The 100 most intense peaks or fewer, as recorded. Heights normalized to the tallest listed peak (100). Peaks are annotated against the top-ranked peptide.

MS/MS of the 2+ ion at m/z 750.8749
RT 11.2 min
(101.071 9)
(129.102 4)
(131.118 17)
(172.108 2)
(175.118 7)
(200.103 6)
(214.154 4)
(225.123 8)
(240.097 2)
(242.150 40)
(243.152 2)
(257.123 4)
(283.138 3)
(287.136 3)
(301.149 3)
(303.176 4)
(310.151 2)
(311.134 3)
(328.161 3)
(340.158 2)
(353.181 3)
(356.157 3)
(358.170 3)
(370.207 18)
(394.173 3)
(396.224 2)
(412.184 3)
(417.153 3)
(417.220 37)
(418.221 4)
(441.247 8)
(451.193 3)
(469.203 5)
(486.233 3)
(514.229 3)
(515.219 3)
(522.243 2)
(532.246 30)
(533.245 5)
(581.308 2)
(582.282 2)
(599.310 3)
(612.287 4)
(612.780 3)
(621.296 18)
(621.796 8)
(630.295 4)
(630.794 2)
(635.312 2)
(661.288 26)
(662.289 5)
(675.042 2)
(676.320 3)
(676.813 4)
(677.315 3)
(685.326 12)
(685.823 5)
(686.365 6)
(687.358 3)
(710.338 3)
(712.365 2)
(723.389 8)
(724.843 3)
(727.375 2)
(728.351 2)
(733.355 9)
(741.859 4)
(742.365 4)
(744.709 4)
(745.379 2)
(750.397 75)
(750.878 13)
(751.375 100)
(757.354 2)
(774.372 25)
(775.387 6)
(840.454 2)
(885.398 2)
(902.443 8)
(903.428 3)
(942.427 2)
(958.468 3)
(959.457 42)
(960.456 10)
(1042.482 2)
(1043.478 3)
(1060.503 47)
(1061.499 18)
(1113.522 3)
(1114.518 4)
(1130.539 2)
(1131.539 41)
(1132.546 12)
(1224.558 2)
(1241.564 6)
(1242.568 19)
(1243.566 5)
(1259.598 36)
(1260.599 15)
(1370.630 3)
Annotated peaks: 175.12 is y1 | 303.18 is y2 | 417.22 is y3 | 532.25 is y4 | 661.29 is y5 | 774.37 is y6 | 902.44 is y7 | 959.46 is y8 | 1060.50 is y9 | 1131.54 is y10 | 1259.60 is y11 | 630.30 is y11^2 | 242.15 is b2 | 370.21 is b3 | 441.25 is b4 | 599.31 is b6 | 727.38 is b7 | 840.45 is b8 | 515.22 is y4-NH3 | 757.35 is y6-NH3 | 885.40 is y7-NH3 | 942.43 is y8-NH3 | 1042.48 is y9-H2O | 1043.48 is y9-NH3 | 522.24 is y9-NH3^2 | 1113.52 is y10-H2O | 1114.52 is y10-NH3 | 1242.57 is y11-NH3 | 621.30 is y11-H2O^2 | 1370.63 is y12-NH3 | 685.33 is y12-H2O^2 | 225.12 is b2-NH3 | 353.18 is b3-NH3 | 581.31 is b6-H2O | 582.28 is b6-NH3 | 710.34 is b7-NH3 | 214.15 is a2 | 741.86 is p-H2O^2 | 750.88 is p^2 | 172.11 is internal QA-CO | 200.10 is internal QA | 257.12 is internal QQ | 283.14 is internal QAT-H2O | 287.14 is internal TGQ | 301.15 is internal QAT | 328.16 is internal QQA | 358.17 is internal QATG | 101.07 is Q immonium | 243.15 is b2+i | 418.22 is y3+i | 533.25 is y4+i | 621.80 is y11-H2O^2+i | 630.79 is y11^2+i | 662.29 is y5+i | 685.82 is y12-H2O^2+i | 742.37 is p-H2O^2+i | 960.46 is y8+i | 1061.50 is y9+i | 1132.55 is y10+i | 1243.57 is y11-NH3+i | 1260.60 is y11+i
Best hit: LQQATGQLEN[Deamidated]NQR - 0.98
Molecular formula: C60H101N21O24; Error: +1.6 ppm; Matched intensity: 67%; Bonds covered: 11 of 12; Protein match: Large ribosomal subunit protein uL29 (rpmC, B2UMT1); Observed mass: 1499.735 Da; Residues whose order the peaks leave open: L1-Q2

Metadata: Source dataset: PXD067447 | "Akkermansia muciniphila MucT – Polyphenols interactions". This one is from Akkermansia muciniphila ATCC BAA-835. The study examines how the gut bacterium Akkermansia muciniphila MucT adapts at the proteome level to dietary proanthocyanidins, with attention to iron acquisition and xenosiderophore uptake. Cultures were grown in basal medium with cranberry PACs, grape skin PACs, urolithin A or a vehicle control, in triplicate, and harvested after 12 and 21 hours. Peptides were produced with trypsin as the protease. Instrument and fragmentation method: Orbitrap Exploris 480, HCD.